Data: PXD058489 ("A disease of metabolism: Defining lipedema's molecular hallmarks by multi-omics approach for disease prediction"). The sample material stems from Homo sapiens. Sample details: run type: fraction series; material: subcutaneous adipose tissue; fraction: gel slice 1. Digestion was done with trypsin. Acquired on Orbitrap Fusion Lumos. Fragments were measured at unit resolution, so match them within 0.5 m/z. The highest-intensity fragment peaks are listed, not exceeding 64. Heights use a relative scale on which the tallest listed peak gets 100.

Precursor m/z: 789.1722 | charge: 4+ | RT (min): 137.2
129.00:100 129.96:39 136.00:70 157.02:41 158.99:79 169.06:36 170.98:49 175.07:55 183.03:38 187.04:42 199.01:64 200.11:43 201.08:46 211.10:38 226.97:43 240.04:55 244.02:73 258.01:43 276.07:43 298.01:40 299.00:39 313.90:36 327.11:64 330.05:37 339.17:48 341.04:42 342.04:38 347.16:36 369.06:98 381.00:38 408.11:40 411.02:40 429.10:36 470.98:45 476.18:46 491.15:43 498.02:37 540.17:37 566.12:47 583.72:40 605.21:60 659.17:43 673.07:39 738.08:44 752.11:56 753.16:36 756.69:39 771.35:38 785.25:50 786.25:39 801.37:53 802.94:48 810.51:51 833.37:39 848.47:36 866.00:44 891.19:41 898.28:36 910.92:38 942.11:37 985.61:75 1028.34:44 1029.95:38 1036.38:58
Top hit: VSEIKDILAQSPAAEPLKNIGNLFEEAEK 0.99
Modifications: none | Formula: C140H229N35O47 | Calculated monoisotopic mass: 3152.6605 Da | Share of listed intensity explained: 24% | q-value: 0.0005 | From protein: Laminin subunit beta-1 (LAMB1, P07942) | Residues: 1227-1255 | Species: Homo sapiens | Residues whose order the peaks leave open: V1-S2, E3-I4, K5-S11, P12-A14, P16-I20, G21-L23, E28-K29
Fragment ions:
  276.07 y2+
  347.16 y3+
  476.18 y4+
  605.21 y5+
  752.11 y6+
  1036.38 y9+
  801.37 y14++
  866.00 y15++
  985.61 y18++
  187.04 b2+
  429.10 b4+
  129.00 y1-H2O+
  158.99 a2+